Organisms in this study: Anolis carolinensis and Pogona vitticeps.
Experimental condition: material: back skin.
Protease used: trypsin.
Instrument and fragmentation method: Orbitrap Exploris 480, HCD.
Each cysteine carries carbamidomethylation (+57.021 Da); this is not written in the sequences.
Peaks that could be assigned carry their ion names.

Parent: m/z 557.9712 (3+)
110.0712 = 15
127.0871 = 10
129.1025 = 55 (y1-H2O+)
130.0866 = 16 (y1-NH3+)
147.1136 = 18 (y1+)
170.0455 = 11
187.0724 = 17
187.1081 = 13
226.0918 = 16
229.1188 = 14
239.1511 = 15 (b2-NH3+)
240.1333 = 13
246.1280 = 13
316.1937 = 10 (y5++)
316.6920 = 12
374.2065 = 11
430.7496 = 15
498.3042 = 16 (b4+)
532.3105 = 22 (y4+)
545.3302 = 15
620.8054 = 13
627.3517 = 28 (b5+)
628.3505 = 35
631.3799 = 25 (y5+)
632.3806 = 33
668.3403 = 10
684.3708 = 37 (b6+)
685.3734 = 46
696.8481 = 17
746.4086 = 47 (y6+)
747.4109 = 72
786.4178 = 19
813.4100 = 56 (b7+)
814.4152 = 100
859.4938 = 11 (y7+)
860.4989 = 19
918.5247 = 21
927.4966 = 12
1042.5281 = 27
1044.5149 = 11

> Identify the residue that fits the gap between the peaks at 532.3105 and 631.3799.
gap=99.0694; residue=valine (V); residue mass=99.0684

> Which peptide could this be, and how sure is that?
VRELEGELDVEQKK
Estimated confidence: 99%